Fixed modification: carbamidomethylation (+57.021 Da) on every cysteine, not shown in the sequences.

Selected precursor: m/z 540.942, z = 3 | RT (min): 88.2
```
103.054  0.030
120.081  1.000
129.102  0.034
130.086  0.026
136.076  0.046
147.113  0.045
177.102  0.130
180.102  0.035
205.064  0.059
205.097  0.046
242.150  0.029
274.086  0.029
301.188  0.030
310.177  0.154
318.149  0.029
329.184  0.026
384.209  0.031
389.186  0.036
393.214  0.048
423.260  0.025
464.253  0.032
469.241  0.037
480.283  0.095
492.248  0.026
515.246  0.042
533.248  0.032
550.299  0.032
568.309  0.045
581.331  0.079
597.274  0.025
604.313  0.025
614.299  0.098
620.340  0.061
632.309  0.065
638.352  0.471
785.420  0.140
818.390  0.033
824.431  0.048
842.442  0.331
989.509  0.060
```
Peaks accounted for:
- 147.113: y1+
- 310.177: y2+
- 423.260: y3+
- 480.283: y4+
- 581.331: y5+
- 638.352: y6+
- 785.420: y7+
- 393.214: y7++
- 842.442: y8+
- 989.509: y9+
- 242.150: b3+
- 389.186: b4+
- 632.309: b7+
- 129.102: y1-H2O+
- 130.086: y1-NH3+
- 620.340: y6-H2O+
- 384.209: y7-H2O++
- 824.431: y8-H2O+
- 469.241: b6-CH4SO+
- 568.309: b7-CH4SO+
- 614.299: b7-H2O+
- 818.390: b9-H2O+
- 604.313: a7+
- 177.102: internal FG-CO
- 205.064: internal M[Oxidation]G
- 205.097: internal FG
- 318.149: internal LM[Oxidation]G
- 329.184: internal GTGL
- 120.081: immonium F
- 136.076: immonium Y
Call: GALM[Oxidation]GSVFGFGTGLYK
Confidence: secure, 99%
Modifications: oxidation on M4
Bonds covered: 11 of 15
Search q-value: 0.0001
Taxon: Pisum sativum
Measured neutral mass: 1619.804 Da
Order not shown by the fragments: G1-L3, G5-V7

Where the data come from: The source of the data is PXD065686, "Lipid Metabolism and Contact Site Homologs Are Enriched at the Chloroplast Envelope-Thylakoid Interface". organism=Lathyrus oleraceus. The study asks how lipids move from the chloroplast envelope to the thylakoid membrane, testing for direct membrane contacts. Pea chloroplast membranes were split into inner envelope and thylakoid fractions and then separated on continuous sucrose gradients. Serial gradient fractions were profiled by proteomics to find proteins enriched in an intermediate-density membrane population. Sample details: material: chloroplast membrane fraction; extract: sucrose gradient membrane fraction, in-gel tryptic digest. The proteins had been digested by trypsin. Mass spectrometer used: Orbitrap Eclipse.